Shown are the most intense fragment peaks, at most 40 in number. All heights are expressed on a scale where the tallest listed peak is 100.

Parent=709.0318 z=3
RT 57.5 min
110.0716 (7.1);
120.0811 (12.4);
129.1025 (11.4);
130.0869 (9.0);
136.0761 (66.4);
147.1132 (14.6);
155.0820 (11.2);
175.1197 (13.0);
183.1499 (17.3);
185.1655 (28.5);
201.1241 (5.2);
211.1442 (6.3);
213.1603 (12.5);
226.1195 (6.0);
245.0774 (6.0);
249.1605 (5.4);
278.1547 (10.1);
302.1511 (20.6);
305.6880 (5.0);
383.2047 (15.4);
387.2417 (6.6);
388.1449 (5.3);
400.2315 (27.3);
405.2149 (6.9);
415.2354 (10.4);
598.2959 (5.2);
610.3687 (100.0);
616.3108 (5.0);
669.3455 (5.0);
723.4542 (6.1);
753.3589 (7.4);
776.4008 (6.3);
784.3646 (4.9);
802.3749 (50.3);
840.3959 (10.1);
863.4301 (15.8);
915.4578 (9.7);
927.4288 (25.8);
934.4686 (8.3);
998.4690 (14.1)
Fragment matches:
ion	m/z
y1 +K	147.1132
y2 +M	278.1547
y6	753.3589
y7 +S	840.3959
y8 +S	927.4288
y9 +A	998.4690
b2 +VL	213.1603
y1-H2O	129.1025
y1-NH3	130.0869
y7-CH4SO	776.4008
y8-CH4SO	863.4301
y9-CH4SO	934.4686
a2	185.1655
PGF internal	302.1511
LPGF internal	415.2354
imm. F	120.0811
Match: VLPGFLGGSADLASSNM[Oxidation]TLMK - very likely, 85%
Elemental formula: C92H153N23O30S2
Cleavages seen: 7 of 20
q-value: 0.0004
Neutral mass: 2124.074 Da
Likely interfering peptide: IYQLM[Oxidation]DNVDEYIPIPQR/3 at m/z 708.35, with y1 175.1197, y3 400.2315, b3 405.2149, y5 610.3687, y6 723.4542

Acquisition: Digestion enzyme: trypsin. MS/MS fragmentation: HCD.